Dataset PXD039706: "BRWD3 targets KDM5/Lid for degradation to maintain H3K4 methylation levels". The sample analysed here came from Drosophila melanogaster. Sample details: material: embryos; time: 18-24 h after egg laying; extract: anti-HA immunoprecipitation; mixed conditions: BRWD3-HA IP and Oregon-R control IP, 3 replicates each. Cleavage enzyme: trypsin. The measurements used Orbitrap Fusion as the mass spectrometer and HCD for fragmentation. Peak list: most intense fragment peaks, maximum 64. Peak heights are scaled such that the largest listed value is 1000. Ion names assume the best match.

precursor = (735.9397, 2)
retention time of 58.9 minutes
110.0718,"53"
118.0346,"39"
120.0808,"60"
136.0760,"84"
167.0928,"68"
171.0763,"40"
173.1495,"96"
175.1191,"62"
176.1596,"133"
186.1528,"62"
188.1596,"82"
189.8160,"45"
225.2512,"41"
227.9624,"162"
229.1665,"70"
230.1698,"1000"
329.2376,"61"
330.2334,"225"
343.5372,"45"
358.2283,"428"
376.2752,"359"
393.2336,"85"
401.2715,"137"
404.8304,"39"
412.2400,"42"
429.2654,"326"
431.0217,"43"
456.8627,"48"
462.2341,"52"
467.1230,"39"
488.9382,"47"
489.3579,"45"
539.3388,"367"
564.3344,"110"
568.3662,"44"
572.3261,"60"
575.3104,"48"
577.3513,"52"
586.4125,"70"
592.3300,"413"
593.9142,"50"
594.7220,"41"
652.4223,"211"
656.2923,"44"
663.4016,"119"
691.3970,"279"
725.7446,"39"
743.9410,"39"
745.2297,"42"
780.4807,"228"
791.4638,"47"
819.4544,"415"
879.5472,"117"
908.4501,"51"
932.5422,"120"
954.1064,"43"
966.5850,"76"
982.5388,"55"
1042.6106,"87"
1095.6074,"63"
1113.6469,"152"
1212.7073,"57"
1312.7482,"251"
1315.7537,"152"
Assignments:
136.0760: immonium Y
230.1698: intact tag
330.2334: a1
358.2283: b1
376.2752: y1
401.2715: a2
412.2400: b2-NH3
429.2654: b2
462.2341: int. AYVQ
539.3388: y2
564.3344: a3
592.3300: b3
652.4223: y3
663.4016: a4
691.3970: b4
780.4807: y4
791.4638: a5
819.4544: b5
879.5472: y5
932.5422: b6
1042.6106: y6
1095.6074: b7
1113.6469: y7
Peptide: [+229.1629]-QAYVQIYK[+229.1629]
Confidence: confident
PTMs: a TMT 6/10/11-plex tag on the N-terminus and a TMT 6/10/11-plex tag on K8; Formula: C64[13C]8H113N13[15N]2O17; Mass error: +0.0 ppm; Intensity explained: 67%; Bond coverage: 7 of 7; Protein match: Origin recognition complex subunit 1 (Orc1, O16810); Position in protein: 642-649; Neutral mass: 1469.865 Da; Order taken from the database: none